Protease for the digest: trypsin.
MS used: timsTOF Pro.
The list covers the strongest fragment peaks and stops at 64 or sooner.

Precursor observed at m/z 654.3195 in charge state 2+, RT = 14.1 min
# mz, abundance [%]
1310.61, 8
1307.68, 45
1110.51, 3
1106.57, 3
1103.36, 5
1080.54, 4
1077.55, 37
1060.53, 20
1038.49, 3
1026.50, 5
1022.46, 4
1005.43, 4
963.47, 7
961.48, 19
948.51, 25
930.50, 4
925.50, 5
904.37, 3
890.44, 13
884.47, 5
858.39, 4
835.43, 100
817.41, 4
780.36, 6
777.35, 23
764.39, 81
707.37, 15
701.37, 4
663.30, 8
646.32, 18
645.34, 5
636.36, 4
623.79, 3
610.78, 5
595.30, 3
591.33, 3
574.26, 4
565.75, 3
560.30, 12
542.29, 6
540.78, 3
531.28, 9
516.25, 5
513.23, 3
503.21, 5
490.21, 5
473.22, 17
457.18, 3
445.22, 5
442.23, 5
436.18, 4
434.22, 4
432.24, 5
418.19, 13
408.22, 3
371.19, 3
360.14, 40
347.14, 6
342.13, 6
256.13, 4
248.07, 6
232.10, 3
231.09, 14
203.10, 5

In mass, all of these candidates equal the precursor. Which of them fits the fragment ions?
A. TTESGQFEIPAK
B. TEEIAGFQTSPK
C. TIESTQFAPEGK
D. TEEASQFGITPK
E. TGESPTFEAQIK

B, TEEIAGFQTSPK.

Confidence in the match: high
Peak assignments: {"203.10": "a2", "231.09": "b2", "342.13": "b3-H2O", "360.14": "b3", "432.24": "y4", "473.22": "b4", "542.29": "y5-H2O", "560.30": "y5", "595.30": "y11-NH3++", "707.37": "y6", "764.39": "y7", "817.41": "y8-H2O", "835.43": "y8", "858.39": "b8-H2O", "930.50": "y9-H2O", "948.51": "y9", "1060.53": "y10-NH3", "1077.55": "y10"}